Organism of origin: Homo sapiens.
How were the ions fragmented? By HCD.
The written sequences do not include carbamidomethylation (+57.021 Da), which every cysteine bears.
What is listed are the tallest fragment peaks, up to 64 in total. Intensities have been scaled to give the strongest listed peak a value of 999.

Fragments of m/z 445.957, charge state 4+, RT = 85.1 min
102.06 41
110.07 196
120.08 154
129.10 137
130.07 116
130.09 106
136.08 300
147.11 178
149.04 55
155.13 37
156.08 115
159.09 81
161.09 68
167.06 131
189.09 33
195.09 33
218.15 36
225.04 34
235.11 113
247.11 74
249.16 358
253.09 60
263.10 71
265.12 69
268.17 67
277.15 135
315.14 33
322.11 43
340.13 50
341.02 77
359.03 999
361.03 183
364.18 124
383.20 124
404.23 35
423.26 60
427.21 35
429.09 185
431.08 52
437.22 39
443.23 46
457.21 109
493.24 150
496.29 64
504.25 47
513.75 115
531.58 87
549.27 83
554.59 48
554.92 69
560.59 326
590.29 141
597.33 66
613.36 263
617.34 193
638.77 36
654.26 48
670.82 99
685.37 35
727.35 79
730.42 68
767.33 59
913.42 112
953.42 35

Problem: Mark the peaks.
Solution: 147.11 [y1], 218.15 [y2], 404.23 [y3], 590.29 [y5], 727.35 [y6], 364.18 [y6^2], 913.42 [y8], 457.21 [y8^2], 513.75 [y9^2], 549.27 [y10^2], 670.82 [y12^2], 493.24 [y13^3], 531.58 [y14^3], 560.59 [y15^3], 189.09 [b2], 129.10 [y1-H2O], 130.09 [y1-NH3], 161.09 [a2], 315.14 [int GWA], 322.11 [int SDH-H2O], 340.13 [int SDH], 102.06 [imm E], 110.07 [imm H], 159.09 [imm W]

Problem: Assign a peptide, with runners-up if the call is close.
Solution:
1) TSDHGWALGEHGEWAK, probability 0.99

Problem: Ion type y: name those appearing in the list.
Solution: y1, y2, y3, y5, y6, y8, y9, y10, y12, y13, y14 and y15.